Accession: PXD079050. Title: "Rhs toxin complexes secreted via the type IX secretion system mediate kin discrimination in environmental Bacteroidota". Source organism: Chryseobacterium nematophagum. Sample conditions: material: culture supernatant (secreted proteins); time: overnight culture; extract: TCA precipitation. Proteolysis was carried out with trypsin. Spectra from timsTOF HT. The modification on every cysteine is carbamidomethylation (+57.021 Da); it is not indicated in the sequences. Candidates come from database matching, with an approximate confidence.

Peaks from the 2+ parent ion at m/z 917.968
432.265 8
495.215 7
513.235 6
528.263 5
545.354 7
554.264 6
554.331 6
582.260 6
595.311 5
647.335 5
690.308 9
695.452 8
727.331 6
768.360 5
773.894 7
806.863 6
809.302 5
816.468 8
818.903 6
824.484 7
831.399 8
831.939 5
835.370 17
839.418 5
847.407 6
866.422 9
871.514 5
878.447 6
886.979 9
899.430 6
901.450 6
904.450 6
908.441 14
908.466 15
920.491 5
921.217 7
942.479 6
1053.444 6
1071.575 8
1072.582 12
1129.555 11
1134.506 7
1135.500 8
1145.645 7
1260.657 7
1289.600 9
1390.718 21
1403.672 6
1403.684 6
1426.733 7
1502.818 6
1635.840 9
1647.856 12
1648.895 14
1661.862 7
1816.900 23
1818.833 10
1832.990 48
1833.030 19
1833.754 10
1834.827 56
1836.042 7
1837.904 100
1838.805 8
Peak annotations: 432.27 [y3] | 545.35 [y4] | 816.47 [y7] | 1145.65 [y10] | 1260.66 [y11] | 1648.90 [y14] | 690.31 [b6] | 1134.51 [b10] | 1403.68 [b13] | 1135.50 [b10 13C]
Sequence: ADFQLDKNSDGVIWVK
Assignment confidence: 90%
PTMs: none
Chemical formula: C83H127N21O26
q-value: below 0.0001
Measured neutral mass: 1833.921 Da
Order taken from the database: A1-D2, F3-L5, K7-S9, G11-V12, W14-K16